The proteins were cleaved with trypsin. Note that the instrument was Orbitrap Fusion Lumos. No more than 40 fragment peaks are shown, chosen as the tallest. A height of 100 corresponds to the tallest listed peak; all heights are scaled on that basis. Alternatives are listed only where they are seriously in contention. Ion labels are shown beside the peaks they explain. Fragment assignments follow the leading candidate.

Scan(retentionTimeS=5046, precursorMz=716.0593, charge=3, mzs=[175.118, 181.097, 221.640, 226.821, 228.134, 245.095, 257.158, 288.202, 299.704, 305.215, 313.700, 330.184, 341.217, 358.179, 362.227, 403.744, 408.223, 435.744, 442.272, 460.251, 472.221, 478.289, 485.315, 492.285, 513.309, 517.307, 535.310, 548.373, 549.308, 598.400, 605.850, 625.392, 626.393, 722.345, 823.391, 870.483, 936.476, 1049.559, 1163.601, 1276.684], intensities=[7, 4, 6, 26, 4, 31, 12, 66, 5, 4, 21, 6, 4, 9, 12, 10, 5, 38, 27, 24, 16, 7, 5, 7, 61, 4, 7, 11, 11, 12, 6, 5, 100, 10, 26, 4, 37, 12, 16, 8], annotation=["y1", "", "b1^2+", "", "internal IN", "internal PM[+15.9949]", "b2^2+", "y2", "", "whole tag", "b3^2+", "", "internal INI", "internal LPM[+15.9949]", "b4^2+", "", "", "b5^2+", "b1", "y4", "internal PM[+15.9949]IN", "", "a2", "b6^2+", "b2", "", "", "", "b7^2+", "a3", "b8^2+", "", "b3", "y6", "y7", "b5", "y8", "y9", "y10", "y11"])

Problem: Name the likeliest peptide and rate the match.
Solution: [+304.2071]-HALPM[+15.9949]INILTFDGDIR - 99%

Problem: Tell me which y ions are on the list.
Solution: y1, y2, y4, y6, y7, y8, y9, y10 and y11.

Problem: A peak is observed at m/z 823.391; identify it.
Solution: m/z 823.391 corresponds to y7, i.e. the last 7 residues (TFDGDIR), charge 1+.

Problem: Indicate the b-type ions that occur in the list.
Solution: b1, b2, b3, b4, b5, b6, b7 and b8.

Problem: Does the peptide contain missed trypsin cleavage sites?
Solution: None.